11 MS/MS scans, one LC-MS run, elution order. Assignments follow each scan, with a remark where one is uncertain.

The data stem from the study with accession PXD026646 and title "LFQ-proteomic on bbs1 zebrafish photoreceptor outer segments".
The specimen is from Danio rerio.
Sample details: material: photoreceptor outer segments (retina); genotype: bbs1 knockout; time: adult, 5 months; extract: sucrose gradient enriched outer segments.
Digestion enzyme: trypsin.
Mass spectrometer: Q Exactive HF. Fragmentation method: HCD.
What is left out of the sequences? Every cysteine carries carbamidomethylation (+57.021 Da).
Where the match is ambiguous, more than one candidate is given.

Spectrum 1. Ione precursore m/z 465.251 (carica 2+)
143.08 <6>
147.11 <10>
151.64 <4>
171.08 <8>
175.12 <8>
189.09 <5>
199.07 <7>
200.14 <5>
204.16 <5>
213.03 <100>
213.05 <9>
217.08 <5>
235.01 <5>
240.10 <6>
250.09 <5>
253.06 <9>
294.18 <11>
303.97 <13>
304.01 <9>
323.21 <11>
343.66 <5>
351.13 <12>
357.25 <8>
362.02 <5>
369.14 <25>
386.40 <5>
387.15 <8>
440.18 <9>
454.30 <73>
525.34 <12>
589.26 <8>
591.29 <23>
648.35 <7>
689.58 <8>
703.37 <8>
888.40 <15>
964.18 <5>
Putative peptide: ESSTAPPKI (prob. 0.85) / another sequence or form (prob. 0.15)
Calculated mass: 928.4866 Da; Matched intensity: 27%; Source protein: Adrenodoxin, mitochondrial (fdx1, E7F7J1); Position in protein: 167-175; Observed mass: 928.487 Da; Stretches of unproven order: E1-S2, S3-T4, P7-I9
Matched peaks:
189.09	a2
199.07	b2-H2O
217.08	b2
323.21	int PPK
357.25	y3
387.15	b4-H2O
454.30	y4
525.34	y5

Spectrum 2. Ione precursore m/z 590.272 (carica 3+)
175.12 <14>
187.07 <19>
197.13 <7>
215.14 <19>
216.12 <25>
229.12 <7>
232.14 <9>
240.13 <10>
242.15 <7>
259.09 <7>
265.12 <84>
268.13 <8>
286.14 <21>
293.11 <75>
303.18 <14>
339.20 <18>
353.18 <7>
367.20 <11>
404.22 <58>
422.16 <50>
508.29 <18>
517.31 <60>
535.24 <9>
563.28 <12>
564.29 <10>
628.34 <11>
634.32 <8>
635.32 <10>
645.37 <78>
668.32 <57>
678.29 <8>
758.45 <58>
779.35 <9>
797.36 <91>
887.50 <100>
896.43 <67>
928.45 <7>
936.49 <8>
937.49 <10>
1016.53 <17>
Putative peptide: LWRDVEEYDTAEDK (prob. 0.60) / another sequence or form (prob. 0.40)
Observed mass: 1767.794 Da
Matched peaks:
563.28	y5
678.29	y6
928.45	b7
Likely also present: YEELQITAGR [z=2] - y1 175.12, y2 232.14, b2 293.11, y3 303.18, y4 404.22, b3 422.16, y5 517.31, b4 535.24, y6 645.37, y7 758.45, y8 887.50, y9 1016.53

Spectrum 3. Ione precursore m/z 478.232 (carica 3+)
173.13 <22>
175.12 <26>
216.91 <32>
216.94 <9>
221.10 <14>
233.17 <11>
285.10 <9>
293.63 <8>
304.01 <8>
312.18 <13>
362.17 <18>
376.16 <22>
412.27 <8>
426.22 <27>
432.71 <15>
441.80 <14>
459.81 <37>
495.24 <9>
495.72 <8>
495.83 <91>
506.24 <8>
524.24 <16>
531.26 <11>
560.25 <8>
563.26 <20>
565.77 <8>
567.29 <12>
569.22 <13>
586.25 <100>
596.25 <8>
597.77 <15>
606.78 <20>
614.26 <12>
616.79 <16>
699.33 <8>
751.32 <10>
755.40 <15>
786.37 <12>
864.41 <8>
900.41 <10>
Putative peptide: SLIEEGGDWDRR (prob. 0.75) / another sequence or form (prob. 0.25)
Observed mass: 1431.674 Da
Matched peaks:
173.13	a2
175.12	y1
495.72	y8²⁺
560.25	y9²⁺
616.79	y10²⁺
786.37	y6-H2O
Likely also present: M(ox)HESLHLFNSICNHR [z=4] - b2 285.10, y2 312.18, y3 426.22, y4 586.25, b5 614.26, y5 699.33, b6 751.32, b7 864.41, y7 900.41

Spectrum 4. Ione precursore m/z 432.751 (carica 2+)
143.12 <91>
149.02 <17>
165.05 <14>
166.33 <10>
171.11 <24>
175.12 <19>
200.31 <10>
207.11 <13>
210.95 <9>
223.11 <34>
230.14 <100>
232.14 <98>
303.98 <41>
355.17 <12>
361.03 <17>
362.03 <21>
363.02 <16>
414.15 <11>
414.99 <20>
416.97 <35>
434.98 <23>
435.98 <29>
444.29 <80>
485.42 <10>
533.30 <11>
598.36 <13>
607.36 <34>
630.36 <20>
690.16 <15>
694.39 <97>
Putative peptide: GLSYGVLR (prob. 0.40) / GLSYGVIR (prob. 0.40) / another sequence or form (prob. 0.20)
The I/L forms fit the peaks equally well.
Observed mass: 863.487 Da
Matched peaks, assuming the first:
143.12	a2
171.11	b2
175.12	y1
444.29	y4
607.36	y5
694.39	y6

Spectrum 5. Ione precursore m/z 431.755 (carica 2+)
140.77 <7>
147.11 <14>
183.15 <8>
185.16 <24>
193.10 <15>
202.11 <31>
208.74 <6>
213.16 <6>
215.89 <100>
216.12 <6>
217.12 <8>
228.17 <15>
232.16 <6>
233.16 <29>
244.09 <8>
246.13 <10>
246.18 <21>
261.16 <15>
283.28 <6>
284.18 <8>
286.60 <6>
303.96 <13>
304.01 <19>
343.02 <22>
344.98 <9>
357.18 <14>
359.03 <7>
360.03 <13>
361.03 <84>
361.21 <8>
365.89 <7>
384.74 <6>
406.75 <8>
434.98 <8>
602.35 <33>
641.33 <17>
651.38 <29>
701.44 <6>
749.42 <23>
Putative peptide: IFLQDVK (prob. 0.75) / another sequence or form (prob. 0.25)
Observed mass: 861.495 Da
Matched peaks:
147.11	y1
228.17	y2-H2O
233.16	a2
246.18	y2
261.16	b2
357.18	int LQD
361.21	y3
602.35	y5
749.42	y6

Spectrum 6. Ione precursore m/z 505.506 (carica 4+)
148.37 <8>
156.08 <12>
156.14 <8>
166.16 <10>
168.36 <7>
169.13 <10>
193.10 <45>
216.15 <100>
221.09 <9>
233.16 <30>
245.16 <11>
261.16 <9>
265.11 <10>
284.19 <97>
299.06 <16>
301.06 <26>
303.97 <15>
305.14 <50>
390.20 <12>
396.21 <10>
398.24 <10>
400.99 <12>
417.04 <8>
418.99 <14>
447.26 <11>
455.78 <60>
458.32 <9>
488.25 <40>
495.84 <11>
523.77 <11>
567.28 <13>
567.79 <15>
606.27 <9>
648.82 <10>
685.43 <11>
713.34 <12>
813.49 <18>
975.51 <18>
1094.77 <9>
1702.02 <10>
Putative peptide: GYIFLEYSAPSHAHEAVK (prob. 0.90)
Calculated mass: 2017.9898 Da; Matched intensity: 23%; Source protein: Eukaryotic translation initiation factor 3 subunit B (eif3ba, X1WET9); Position in protein: 99-116; Observed mass: 2017.995 Da; Stretches of unproven order: G1-Y2, I3-L5, P10-S11, H12-K18
Matched peaks:
193.10	a2
221.09	b2
396.21	y7²⁺
488.25	y9²⁺
523.77	y10²⁺
567.28	y11²⁺
567.79	y11²⁺ M+1
648.82	y12²⁺
713.34	y13²⁺
975.51	y9

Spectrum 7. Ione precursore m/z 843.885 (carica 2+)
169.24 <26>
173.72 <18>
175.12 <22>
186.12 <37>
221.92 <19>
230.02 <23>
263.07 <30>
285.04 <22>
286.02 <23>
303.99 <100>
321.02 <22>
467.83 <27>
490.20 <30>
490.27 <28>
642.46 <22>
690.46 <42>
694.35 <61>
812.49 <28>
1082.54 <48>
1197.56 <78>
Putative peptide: M(ox)DNIDSSTIGFSLDR (prob. 0.90)
Calculated mass: 1685.7567 Da; Matched intensity: 42%; Source protein: Protein GPR107 isoform X1 (gpr107, A0A8M3ASE9); Position in protein: 67-81; Observed mass: 1685.755 Da; Stretches of unproven order: M1-D2, N3-I4, S6-I9, G10-F11, S12-D14
Matched peaks:
175.12	y1
263.07	b2
490.20	b4
490.27	y4
694.35	y6
1082.54	y10
1197.56	y11

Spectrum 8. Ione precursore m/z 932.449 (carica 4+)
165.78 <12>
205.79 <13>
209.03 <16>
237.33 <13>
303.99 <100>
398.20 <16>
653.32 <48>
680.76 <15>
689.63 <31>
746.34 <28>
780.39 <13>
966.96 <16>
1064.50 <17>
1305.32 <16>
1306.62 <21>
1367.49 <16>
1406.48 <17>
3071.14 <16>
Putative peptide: no confident match
Observed mass: 3725.767 Da

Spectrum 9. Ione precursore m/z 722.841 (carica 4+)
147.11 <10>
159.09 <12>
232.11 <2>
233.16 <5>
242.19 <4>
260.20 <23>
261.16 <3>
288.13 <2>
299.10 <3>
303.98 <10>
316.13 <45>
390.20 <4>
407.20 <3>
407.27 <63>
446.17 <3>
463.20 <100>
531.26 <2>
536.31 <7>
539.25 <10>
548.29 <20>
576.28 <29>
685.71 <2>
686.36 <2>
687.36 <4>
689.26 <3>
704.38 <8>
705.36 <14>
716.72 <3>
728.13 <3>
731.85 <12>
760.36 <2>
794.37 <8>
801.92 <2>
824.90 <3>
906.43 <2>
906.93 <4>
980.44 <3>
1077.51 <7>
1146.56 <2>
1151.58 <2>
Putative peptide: SSYLLQHAHNPVDWYPWGQEAFDK (prob. 0.90)
Calculated mass: 2887.3354 Da; Matched intensity: 23%; Source protein: Spermatogenesis-associated protein 20 isoform X1 (spata20, A0AC58GY31); Position in protein: 102-125; Observed mass: 2887.335 Da; Stretches of unproven order: S1-N10, P11-D13, G18-D23
Matched peaks:
147.11	y1
159.09	Imm-W
232.11	y4-NH3²⁺
539.25	y9²⁺
576.28	b10²⁺
731.85	b13²⁺
794.37	y7
824.90	b14²⁺
906.43	b15²⁺
906.93	b15²⁺ M+1
980.44	y8
1077.51	y9
1151.58	b10

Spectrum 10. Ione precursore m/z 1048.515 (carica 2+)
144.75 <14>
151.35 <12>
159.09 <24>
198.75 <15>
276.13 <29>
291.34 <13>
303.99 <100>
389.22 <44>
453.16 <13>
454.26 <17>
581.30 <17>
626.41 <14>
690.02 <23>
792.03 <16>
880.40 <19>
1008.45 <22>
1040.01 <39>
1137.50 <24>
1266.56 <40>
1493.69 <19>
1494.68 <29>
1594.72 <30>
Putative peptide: QFLLTNLEEQNGQYGWR (prob. 0.99)
Calculated mass: 2095.0123 Da; Matched intensity: 56%; Source protein: sn-1-specific diacylglycerol lipase ABHD11 (abhd11, Q6DRD9); Position in protein: 218-234; Observed mass: 2095.015 Da; Stretches of unproven order: Q1-F2, N6-L7, N11-R17
Matched peaks:
159.09	Imm-W
276.13	b2
389.22	b3
880.40	y7
1008.45	y8
1040.01	p-NH3²⁺
1137.50	y9
1266.56	y10
1493.69	y12
1494.68	y12 M+1
1594.72	y13

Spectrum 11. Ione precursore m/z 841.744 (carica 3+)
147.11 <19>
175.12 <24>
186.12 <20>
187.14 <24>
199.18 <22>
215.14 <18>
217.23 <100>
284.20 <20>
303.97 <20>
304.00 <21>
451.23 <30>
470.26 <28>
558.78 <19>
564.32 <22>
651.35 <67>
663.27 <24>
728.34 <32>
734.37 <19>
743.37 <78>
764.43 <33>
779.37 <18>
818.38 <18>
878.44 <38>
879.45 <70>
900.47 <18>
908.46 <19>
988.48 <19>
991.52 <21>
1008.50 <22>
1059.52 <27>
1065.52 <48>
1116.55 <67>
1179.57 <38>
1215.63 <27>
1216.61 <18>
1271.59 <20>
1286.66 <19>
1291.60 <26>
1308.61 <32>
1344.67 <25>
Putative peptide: LFSNHELFAGVENGEDLSLFER (prob. 0.99)
Calculated mass: 2522.2078 Da; Matched intensity: 51%; Source protein: Phenylalanine--tRNA ligase, mitochondrial (fars2, A8E4Z0); Position in protein: 196-217; Observed mass: 2522.210 Da; Stretches of unproven order: L1-E6, L7-F8, F20-E21
Matched peaks:
175.12	y1
451.23	y3
558.78	b10²⁺
564.32	y4
651.35	y5
728.34	b6
764.43	y6
879.45	y7
988.48	b8
1008.50	y8
1059.52	b9
1065.52	y9
1116.55	b10
1179.57	y10
1215.63	b11
1291.60	y11-NH3
1308.61	y11
1344.67	b12